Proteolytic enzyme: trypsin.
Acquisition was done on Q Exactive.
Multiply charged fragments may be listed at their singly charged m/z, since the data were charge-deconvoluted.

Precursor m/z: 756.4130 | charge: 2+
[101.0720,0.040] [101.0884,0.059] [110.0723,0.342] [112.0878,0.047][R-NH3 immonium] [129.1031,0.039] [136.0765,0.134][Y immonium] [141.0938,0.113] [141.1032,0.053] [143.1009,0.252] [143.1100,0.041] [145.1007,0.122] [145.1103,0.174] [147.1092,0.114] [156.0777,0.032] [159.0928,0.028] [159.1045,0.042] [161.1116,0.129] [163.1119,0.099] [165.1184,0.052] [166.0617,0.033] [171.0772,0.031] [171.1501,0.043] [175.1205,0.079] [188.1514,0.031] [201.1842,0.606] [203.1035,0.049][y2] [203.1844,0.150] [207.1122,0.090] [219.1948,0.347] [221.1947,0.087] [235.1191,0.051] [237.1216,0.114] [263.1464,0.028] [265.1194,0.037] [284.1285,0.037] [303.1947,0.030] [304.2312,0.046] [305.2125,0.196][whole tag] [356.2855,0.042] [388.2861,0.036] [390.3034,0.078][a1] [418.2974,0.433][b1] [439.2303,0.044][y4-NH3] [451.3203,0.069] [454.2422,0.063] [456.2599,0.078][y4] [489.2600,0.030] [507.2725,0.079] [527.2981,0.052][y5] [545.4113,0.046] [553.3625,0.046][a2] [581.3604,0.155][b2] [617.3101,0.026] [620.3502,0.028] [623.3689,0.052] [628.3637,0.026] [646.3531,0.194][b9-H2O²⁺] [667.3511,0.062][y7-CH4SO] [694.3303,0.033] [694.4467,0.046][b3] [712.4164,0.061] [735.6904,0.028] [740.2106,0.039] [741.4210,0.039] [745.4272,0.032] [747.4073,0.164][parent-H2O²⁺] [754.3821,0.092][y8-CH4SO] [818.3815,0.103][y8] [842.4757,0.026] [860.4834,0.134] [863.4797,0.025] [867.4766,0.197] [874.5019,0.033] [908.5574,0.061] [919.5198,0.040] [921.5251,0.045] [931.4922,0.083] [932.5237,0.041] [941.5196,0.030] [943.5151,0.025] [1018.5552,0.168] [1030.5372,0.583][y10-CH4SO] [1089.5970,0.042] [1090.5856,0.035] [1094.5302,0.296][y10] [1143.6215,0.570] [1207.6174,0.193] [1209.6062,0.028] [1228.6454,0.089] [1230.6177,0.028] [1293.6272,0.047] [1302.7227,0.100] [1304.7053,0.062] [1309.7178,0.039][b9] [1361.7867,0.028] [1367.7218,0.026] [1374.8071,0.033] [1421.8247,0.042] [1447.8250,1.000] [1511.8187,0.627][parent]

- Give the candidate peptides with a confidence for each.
  [+304.2054]-IYISGM[+15.9949]APRPS, 98%

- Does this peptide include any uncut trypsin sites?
  It has none.